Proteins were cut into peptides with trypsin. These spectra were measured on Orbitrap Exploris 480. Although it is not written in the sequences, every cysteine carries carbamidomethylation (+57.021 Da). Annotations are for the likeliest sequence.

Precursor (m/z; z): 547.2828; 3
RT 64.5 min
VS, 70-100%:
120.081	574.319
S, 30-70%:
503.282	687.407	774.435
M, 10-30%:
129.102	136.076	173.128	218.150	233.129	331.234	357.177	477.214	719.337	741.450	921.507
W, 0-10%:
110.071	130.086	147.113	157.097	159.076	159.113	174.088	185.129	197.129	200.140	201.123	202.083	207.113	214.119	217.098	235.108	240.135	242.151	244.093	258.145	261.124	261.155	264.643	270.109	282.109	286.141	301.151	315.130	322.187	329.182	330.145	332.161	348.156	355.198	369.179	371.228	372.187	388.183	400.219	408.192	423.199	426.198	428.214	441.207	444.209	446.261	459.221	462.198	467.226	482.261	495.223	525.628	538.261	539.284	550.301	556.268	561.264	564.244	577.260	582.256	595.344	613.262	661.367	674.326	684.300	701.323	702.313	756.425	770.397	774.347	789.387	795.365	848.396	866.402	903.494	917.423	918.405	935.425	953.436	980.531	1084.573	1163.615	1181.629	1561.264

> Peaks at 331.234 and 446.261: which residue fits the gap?
The separation is 115.027, consistent with aspartate (D) at residue mass 115.027.

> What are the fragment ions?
[(574.319, "y6"), (120.081, "imm. F"), (774.435, "y8"), (503.282, "y5"), (687.407, "y7"), (921.507, "y9"), (136.076, "imm. Y"), (218.150, "y2"), (719.337, "b7"), (331.234, "y3"), (129.102, "y1-H2O"), (357.177, "int(IAGD)"), (233.129, "int(PY-CO)"), (201.123, "y2-NH3"), (244.093, "int(AGD)"), (261.124, "int(PY)"), (329.182, "int(SIAG)"), (701.323, "b7-H2O"), (159.076, "b2"), (1163.615, "y11-H2O"), (1181.629, "y11"), (935.425, "b9-H2O"), (147.113, "y1"), (702.313, "b7-NH3"), (242.151, "int(IAG)"), (459.221, "b5"), (240.135, "b3-H2O"), (556.268, "b6"), (1084.573, "y10"), (441.207, "b5-H2O"), (538.261, "b6-H2O"), (286.141, "int(GDI)"), (903.494, "y9-H2O"), (202.083, "int(NS)"), (217.098, "int(FS-H2O)"), (214.119, "int(VN)"), (408.192, "int(PYF)"), (130.086, "y1-NH3"), (235.108, "int(FS)"), (348.156, "int(SPY)"), (446.261, "y4"), (301.151, "int(SVN)"), (953.436, "b9"), (495.223, "int(SPYF)"), (200.140, "y2-H2O"), (207.113, "int(FS-CO)"), (388.183, "int(SVNS)"), (756.425, "y8-H2O"), (330.145, "int(SPY-H2O)"), (185.129, "int(IA)"), (848.396, "b8-H2O"), (866.402, "b8"), (258.145, "b3"), (462.198, "int(NSPY)"), (372.187, "b4"), (174.088, "int(NS-CO)")]

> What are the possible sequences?
ASVNSPYFSIAGDIAK, probability 0.99

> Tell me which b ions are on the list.
b2, b3, b4, b5, b6, b7, b8 and b9.

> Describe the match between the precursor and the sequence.
Theory gives m/z 547.2824; the error is then +0.8 ppm.

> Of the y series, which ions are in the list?
y1, y2, y3, y4, y5, y6, y7, y8, y9, y10 and y11.

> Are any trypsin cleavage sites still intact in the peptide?
Zero.